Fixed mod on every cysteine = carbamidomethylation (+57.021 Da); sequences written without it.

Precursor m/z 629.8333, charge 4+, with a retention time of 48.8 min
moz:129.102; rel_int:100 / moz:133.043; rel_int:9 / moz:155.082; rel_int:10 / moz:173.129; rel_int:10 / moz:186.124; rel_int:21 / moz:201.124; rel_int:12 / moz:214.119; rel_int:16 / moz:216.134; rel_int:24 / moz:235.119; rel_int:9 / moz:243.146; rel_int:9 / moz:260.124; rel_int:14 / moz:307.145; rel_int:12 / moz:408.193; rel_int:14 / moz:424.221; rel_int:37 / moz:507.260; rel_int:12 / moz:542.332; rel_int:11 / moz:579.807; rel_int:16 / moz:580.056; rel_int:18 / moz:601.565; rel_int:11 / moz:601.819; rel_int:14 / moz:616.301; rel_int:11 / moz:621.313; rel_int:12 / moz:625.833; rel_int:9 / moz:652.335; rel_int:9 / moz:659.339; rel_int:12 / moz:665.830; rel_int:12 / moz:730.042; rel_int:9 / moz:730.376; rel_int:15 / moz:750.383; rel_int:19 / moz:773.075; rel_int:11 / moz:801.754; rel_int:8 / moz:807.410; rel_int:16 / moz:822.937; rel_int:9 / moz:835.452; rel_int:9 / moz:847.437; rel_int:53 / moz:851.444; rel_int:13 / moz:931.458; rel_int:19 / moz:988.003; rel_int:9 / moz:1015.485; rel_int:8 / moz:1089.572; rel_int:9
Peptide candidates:
  LSKNVICGPCKGIGGKPGSVVTCK, 0.99
PTMs: only the fixed ones; Monoisotopic mass: 2515.3073 Da; Backbone bonds with an ion: 13 of 23; Cleavage: one end was not made by the enzyme
Peak assignments:
y1-H2O 129.102
C(cam) immonium 133.043
internal GP 155.082
a2 173.129
internal KG 186.124
b2 201.124
internal NV 214.119
internal SK 216.134
internal KN 243.146
y2 307.145
y3 408.193
y8^2 424.221
y4 507.260
b5 542.332
y22^4 579.807
y22^4 13C 580.056
y23^4 601.565
y23^4 13C 601.819
y18^3 621.313
y21^3 730.042
y21^3 13C 730.376
y7 750.383
y23^3 801.754
y16^2 822.937
b16^2 835.452
y8 847.437
y17^2 851.444
y18^2 931.458
y19^2 988.003
y11 1089.572

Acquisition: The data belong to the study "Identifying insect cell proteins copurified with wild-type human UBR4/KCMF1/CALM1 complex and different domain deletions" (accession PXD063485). The origin of the sample is Trichoplusia ni. The peptides result from digestion with Asp-N. Fragmentation was carried out by HCD, with Orbitrap Exploris 480 as the instrument.